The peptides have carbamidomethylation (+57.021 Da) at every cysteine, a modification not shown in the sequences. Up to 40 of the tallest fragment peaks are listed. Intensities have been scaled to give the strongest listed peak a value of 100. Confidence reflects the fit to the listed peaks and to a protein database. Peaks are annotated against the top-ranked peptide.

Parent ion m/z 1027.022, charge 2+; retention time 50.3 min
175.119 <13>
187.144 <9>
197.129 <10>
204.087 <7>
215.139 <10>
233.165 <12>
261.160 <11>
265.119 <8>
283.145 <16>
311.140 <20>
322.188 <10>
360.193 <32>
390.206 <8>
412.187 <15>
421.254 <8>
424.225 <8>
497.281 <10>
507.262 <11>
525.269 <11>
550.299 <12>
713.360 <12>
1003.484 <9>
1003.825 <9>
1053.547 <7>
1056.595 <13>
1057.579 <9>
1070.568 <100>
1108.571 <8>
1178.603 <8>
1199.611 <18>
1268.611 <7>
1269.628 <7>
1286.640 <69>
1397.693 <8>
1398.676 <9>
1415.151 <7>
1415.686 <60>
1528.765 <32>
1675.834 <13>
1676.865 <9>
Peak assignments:
1070.568: y8
1286.640: y10
1415.686: y11
1528.765: y12
360.193: b3-18
311.140: internal YF
1199.611: y9
283.145: internal YF-28
412.187: internal TYF
175.119: y1
1675.834: y13
233.165: internal FL-28
713.360: y5
550.299: y4
507.262: b4-18
525.269: b4
261.160: internal FL
215.139: b2
322.188: y2
197.129: b2-18
187.144: a2
265.119: internal TY
424.225: internal YFL
421.254: y3
1053.547: y8-17
1269.628: y10-17
Best hit: LTYFLESEPFLYEVFR
Confidence: firm, 99%
Could also be: none close
Matched intensity: 81%; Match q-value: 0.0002; Neutral mass: 2052.029 Da

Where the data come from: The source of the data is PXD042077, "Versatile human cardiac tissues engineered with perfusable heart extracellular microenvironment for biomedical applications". Sampled organism(s): Sus scrofa domesticus. Experimental condition: material: decellularized heart extracellular matrix hydrogel. Peptides were produced with trypsin as the protease. Acquisition: HCD on Q Exactive HF.